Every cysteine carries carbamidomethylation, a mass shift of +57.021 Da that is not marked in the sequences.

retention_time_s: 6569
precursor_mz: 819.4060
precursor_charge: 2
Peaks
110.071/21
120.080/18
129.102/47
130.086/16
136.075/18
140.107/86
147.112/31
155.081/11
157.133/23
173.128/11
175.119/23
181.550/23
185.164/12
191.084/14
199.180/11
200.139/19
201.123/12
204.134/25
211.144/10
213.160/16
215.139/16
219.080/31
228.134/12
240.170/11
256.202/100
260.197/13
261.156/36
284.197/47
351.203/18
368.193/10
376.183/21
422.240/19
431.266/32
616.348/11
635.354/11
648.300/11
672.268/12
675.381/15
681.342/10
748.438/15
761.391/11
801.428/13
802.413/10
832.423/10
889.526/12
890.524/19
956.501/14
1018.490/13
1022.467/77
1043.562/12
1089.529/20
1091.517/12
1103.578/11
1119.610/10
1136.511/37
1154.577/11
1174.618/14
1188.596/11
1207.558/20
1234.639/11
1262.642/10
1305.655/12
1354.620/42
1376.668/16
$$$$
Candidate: K[+56.0262]VFANPEDCVAFGK (90%)
Formula: C74H112N18O22S | Theoretical neutral mass: 1636.7919 Da | Bonds covered: 9 of 13 | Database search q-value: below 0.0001 | Organism: Homo sapiens | Stretches of unproven order: K1-V2, P6-D8, C9-V10
Labelled peaks:
y1	147.112
y2	204.134
y3	351.203
y4	422.240
y6	681.342
y9	1022.467
y10	1136.511
y11	1207.558
y12	1354.620
b2	284.197
b3	431.266
b5	616.348
y1-H2O	129.102
y1-NH3	130.086
a1	157.133
a2	256.202
internal PEDCVA	672.268
imm(F)	120.080

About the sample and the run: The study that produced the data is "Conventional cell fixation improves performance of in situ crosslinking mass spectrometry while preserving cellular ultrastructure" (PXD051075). Organisms in this study: Escherichia coli and Homo sapiens. Conditions of this sample: strain: A549; material: cells; treatment: no fixation; dose: 1 mM labeling reagent; time: 30 min labeling; medium: Ham's F-12K with 10% FBS. Protein digestion was performed with trypsin. The peptide ions were fragmented by HCD; the mass spectrometer was Orbitrap Eclipse.